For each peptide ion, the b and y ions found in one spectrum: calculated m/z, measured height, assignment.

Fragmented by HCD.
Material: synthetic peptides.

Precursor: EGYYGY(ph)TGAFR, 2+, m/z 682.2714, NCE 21
175.119, 7 "y1"; 187.071, 5 "b2"; 322.187, 10 "y2"; 350.135, 27 "b3"; 393.224, 4 "y3";
426.176, 1 "y7^2"; 450.246, 12 "y4"; 507.708, 51 "y8^2"; 513.198, 8 "b4"; 551.294, 28 "y5";
570.219, 2 "b5"; 589.239, 24 "y9^2"; 617.750, 4 "y10^2"; 794.323, 18 "y6"; 813.249, 2 "b6";
851.345, 100 "y7"; 914.297, 1 "b7"; 1014.408, 43 "y8"; 1042.355, 1 "b9"; 1177.471, 1 "y9";
1189.424, 1 "b10"

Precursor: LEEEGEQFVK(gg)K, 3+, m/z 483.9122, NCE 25
147.113, 9 "y1"; 243.134, 100 "b2"; 372.177, 14 "b3"; 382.227, 6 "y5^2"; 389.251, 41 "y2";
446.748, 11 "y6^2"; 475.259, 15 "y7^2"; 488.319, 35 "y3"; 501.219, 11 "b4"; 539.780, 19 "y8^2";
604.301, 57 "y9^2"; 635.388, 58 "y4"; 687.283, 17 "b6"; 763.446, 22 "y5"; 815.342, 18 "b7";
949.510, 19 "y7"

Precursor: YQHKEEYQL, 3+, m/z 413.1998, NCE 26
132.102, 53 "y1"; 292.129, 22 "b2"; 343.666, 3 "b5^2"; 408.188, 28 "b6^2"; 429.188, 15 "b3";
489.719, 100 "b7^2"; 553.749, 25 "b8^2"; 557.283, 3 "b4"; 686.326, 5 "b5"; 815.368, 32 "b6";
978.432, 4 "b7"

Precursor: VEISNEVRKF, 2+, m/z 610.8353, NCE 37
166.086, 4 "y1"; 229.118, 76 "b2"; 294.181, 5 "y2"; 342.202, 3 "b3"; 396.722, 2 "y6^2";
440.238, 12 "y7^2"; 450.282, 10 "y3"; 496.780, 9 "y8^2"; 543.277, 1 "b5"; 549.351, 27 "y4";
561.301, 4 "y9^2"; 678.393, 12 "y5"; 792.436, 26 "y6"; 879.468, 100 "y7"; 927.489, 1 "b8";
992.552, 56 "y8"; 1121.595, 14 "y9"

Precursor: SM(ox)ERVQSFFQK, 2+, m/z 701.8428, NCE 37
147.113, 100 "y1"; 275.171, 39 "y2"; 417.692, 16 "b7^2"; 422.240, 34 "y3"; 569.308, 10 "y4";
619.287, 10 "b5"; 656.340, 12 "y5"; 747.345, 15 "b6"; 834.377, 61 "b7"; 981.446, 90 "b8";
1128.514, 37 "b9"

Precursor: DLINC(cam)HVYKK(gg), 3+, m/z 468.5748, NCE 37
229.118, 52 "b2"; 261.156, 95 "y1"; 389.251, 70 "y2"; 394.724, 41 "y5^2"; 474.740, 43 "y6^2";
531.761, 54 "y7^2"; 552.314, 100 "y3"; 588.303, 22 "y8^2"; 651.382, 66 "y4"; 788.441, 49 "y5";
948.472, 23 "y6"; 1062.515, 9 "y7"

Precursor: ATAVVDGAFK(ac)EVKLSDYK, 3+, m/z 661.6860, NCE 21
173.092, 9 "b2"; 244.129, 5 "b3"; 310.176, 6 "y2"; 343.198, 16 "b4"; 442.266, 6 "b5";
557.293, 2 "b6"; 649.853, 3 "y10^2"; 685.372, 3 "y11^2"; 713.882, 19 "y12^2"; 771.396, 55 "y13^2";
820.930, 100 "y14^2"; 870.464, 43 "y15^2"; 905.983, 60 "y16^2"; 956.507, 1 "y17^2"

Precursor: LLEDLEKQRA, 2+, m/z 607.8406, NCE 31
227.175, 30 "b2"; 374.215, 10 "y3"; 430.235, 17 "y7^2"; 471.245, 9 "b4"; 494.757, 30 "y8^2";
502.310, 22 "y4"; 551.299, 52 "y9^2"; 631.352, 31 "y5"; 744.436, 28 "y6"; 859.463, 42 "y7";
988.506, 100 "y8"; 1101.590, 11 "y9"

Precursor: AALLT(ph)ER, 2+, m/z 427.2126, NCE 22
143.081, 37 "b2"; 175.119, 4 "y1"; 256.166, 29 "b3"; 299.633, 1 "y4^2"; 304.162, 11 "y2";
356.175, 100 "y5^2"; 369.250, 3 "b4"; 391.694, 21 "y6^2"; 485.176, 23 "y3"; 598.260, 54 "y4";
711.344, 71 "y5"; 782.381, 10 "y6"

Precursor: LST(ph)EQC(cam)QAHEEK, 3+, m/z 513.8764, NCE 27
147.113, 9 "y1"; 201.123, 41 "b2"; 271.632, 4 "y4^2"; 276.155, 19 "y2"; 307.151, 3 "y5^2";
371.180, 2 "y6^2"; 382.137, 9 "b3"; 405.198, 9 "y3"; 451.195, 15 "y7^2"; 511.180, 4 "b4";
515.225, 36 "y8^2"; 542.257, 20 "y4"; 579.746, 56 "y9^2"; 613.294, 21 "y5"; 632.737, 8 "b10^2";
639.239, 11 "b5"; 670.253, 26 "y10^2"; 697.258, 4 "b11^2"; 713.769, 100 "y11^2"; 741.353, 8 "y6";
901.383, 16 "y7"; 1029.442, 6 "y8"; 1158.484, 3 "y9"

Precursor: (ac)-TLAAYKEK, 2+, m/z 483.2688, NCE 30
147.113, 12 "y1"; 257.150, 21 "b2"; 276.155, 11 "y2"; 319.679, 5 "y5^2"; 328.187, 44 "b3";
355.198, 27 "y6^2"; 399.224, 15 "b4"; 404.250, 15 "y3"; 411.740, 51 "y7^2"; 562.287, 2 "b5";
567.314, 38 "y4"; 638.351, 91 "y5"; 709.388, 100 "y6"; 819.425, 5 "b7"; 822.472, 15 "y7"

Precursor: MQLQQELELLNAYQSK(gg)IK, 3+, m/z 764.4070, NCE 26
147.113, 12 "y1"; 260.106, 64 "b2"; 260.197, 10 "y2"; 373.190, 21 "b3"; 476.267, 9 "y7^2";
501.249, 20 "b4"; 502.335, 17 "y3"; 533.288, 19 "y8^2"; 589.367, 69 "y4"; 589.830, 12 "y9^2";
646.372, 6 "y10^2"; 717.425, 63 "y5"; 758.350, 40 "b6"; 831.957, 9 "y13^2"; 871.434, 27 "b7";
880.489, 100 "y6"; 895.986, 17 "y14^2"; 951.526, 63 "y7"; 960.015, 32 "y15^2"; 1000.477, 85 "b8";
1016.557, 82 "y16^2"; 1065.569, 81 "y8"; 1080.587, 11 "y17^2"; 1113.561, 65 "b9"; 1226.645, 19 "b10";
1411.725, 13 "b12"